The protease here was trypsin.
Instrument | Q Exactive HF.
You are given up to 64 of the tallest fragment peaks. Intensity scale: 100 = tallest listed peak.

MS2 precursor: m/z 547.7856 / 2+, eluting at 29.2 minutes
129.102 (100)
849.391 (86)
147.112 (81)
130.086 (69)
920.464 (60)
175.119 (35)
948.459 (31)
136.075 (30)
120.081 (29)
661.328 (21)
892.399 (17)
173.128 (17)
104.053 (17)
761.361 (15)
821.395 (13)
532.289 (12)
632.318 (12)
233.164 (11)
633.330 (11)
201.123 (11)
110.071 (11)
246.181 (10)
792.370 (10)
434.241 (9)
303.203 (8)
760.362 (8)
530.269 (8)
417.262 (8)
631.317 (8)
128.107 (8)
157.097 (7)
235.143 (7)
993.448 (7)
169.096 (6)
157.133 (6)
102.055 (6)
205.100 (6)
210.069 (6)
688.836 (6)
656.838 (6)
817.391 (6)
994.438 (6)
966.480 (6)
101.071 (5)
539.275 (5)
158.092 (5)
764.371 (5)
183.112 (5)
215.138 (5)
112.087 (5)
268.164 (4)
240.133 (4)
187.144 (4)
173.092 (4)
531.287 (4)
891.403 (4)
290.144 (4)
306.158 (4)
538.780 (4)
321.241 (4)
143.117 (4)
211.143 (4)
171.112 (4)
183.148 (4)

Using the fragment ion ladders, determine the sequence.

In neutral form, the 2+ precursor at m/z 547.7856 has a mass of 1093.557 Da.

y ions, from the C-terminus, starting at water plus a proton (19.018):
y1 147.112: +128.094 = K
y2 246.181: +99.069 = V
y3 303.203: +57.022 = G
y4 434.241: +131.038 = M
From the final y ion to the full peptide (MH+): 660.32 = unidentified residues

We read the b series from the N-terminus, starting from a proton (1.007):
b? 417.262: +416.255 = unidentified residues
b? 532.289: +115.027 = D
b? 661.328: +129.039 = E
b? 792.370: +131.042 = M
b? 849.391: +57.021 = G
b? 948.459: +99.068 = V
The gap from the last b ion to the whole peptide (MH+, less water) is 128.09, which corresponds to K

That gives <gap 416.255>DEMGVK; these steps do not settle the rest.

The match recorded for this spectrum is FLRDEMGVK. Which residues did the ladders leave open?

416.255 = FLR (calculated 416.254)
The whole peptide comes to 1093.559 Da, against 1093.557 measured.

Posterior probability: 99%
Ion assignments:
m/z 147.11: y1
m/z 246.18: y2
m/z 303.20: y3
m/z 434.24: y4
m/z 417.26: b3
m/z 532.29: b4
m/z 661.33: b5
m/z 792.37: b6
m/z 849.39: b7
m/z 948.46: b8
m/z 129.10: y1-H2O
m/z 130.09: y1-NH3
m/z 817.39: y7-NH3
m/z 233.16: a2
m/z 633.33: a5
m/z 764.37: a6
m/z 821.40: a7
m/z 920.46: a8
m/z 538.78: p-H2O^2
m/z 539.28: p-NH3^2
m/z 157.10: int(GV)
m/z 102.06: imm E
m/z 104.05: imm M
m/z 112.09: imm R-NH3
m/z 120.08: imm F